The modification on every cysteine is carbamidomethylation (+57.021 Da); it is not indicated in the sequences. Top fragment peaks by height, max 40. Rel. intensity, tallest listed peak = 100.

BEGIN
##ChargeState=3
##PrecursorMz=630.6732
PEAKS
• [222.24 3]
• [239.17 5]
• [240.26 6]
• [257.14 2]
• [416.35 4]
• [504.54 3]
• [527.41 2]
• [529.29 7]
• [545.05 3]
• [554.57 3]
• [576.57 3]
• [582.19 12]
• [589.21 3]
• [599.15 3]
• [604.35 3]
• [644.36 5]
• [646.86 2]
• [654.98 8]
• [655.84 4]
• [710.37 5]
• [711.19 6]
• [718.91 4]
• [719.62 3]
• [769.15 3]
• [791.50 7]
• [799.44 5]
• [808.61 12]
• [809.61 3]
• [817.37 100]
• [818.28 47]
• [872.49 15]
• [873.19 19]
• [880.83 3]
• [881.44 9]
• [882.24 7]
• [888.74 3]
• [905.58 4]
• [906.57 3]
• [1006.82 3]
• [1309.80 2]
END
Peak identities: [(817.37, "y14(2+)"), (872.49, "y15-H2O(2+)"), (808.61, "y14-H2O(2+)"), (582.19, "b5"), (881.44, "y15(2+)"), (654.98, "y11(2+)"), (529.29, "y4"), (791.50, "y6"), (240.26, "b2-NH3"), (239.17, "b2-H2O"), (644.36, "y5"), (710.37, "y12-H2O(2+)"), (905.58, "y7"), (416.35, "y3"), (719.62, "y12(2+)"), (769.15, "y13(2+)"), (554.57, "y9(2+)"), (257.14, "b2")]
Putative peptide: KQPVQ[Deamidated]SNTTNFDILKR
Assignment confidence: 65%
Other candidates: KQPVQSN[Deamidated]TTNFDILKR (15%); KQPVQSNTTN[Deamidated]FDILKR (15%)
Source protein: Cell cycle protein GpsB (gpsB, P0CI74)
Precursor neutral mass: 1888.998 Da

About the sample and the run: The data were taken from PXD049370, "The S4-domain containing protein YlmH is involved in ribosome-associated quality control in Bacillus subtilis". In terms of species, the sample is from Bacillus subtilis subsp. subtilis str. 168. The study looks for new ribosome rescue factors in Bacillus subtilis and identifies YlmH as a ribosome-associated quality control factor. Proteomics of anti-FLAG pull-downs (YlmH-FLAG, other tagged proteins and an untagged control) confirmed that YlmH co-purifies with 50S ribosomal subunit proteins. Recorded for this sample: strain: 168; material: cells; medium: LB; extract: anti-FLAG affinity pull-down, in-gel tryptic digest. Proteins were digested with trypsin. For these measurements the instrument was Q Exactive Plus. Low-resolution MS/MS; allow 0.5 m/z on fragment masses.